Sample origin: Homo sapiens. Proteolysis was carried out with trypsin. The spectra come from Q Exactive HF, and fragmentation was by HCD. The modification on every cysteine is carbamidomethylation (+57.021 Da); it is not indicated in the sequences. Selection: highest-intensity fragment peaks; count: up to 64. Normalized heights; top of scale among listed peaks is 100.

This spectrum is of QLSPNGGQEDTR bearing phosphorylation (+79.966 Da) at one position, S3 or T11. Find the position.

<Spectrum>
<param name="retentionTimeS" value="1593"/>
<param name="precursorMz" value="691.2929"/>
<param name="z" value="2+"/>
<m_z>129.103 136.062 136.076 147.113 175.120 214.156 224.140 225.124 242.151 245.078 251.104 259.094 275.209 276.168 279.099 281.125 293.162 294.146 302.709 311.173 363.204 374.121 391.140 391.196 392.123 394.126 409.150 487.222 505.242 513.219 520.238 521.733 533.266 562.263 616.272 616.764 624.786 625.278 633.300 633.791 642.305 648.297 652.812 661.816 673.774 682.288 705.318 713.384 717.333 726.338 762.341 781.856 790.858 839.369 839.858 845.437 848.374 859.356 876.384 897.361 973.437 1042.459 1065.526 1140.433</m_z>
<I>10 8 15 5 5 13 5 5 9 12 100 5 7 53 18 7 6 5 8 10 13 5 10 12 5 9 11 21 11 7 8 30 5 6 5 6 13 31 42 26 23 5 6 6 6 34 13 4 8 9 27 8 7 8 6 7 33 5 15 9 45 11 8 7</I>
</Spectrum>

Judged by y2 at 276.168, y7 at 762.341 and y9 at 973.437, the fit is to S3 and not to T11. The modification resides on S3; written in full, QLS[Phospho]PNGGQEDTR.

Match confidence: 99%
Fragment matches:
y1 175.120
a2 214.156
b2-18 224.140
b2-17 225.124
b2 242.151
internal-ED 245.078
y2 276.168
b3-98 311.173
b3-18 391.140
y3 391.196
b3-17 392.123
b3 409.150
y9^2+ 487.222
y4 520.238
y10-98^2+ 521.733
parent-98^2+ 642.305
y5 648.297
parent-18^2+ 682.288
y6 705.318
y7 762.341
y8-17 859.356
y8 876.384
y9 973.437
y10-98 1042.459
y10 1140.433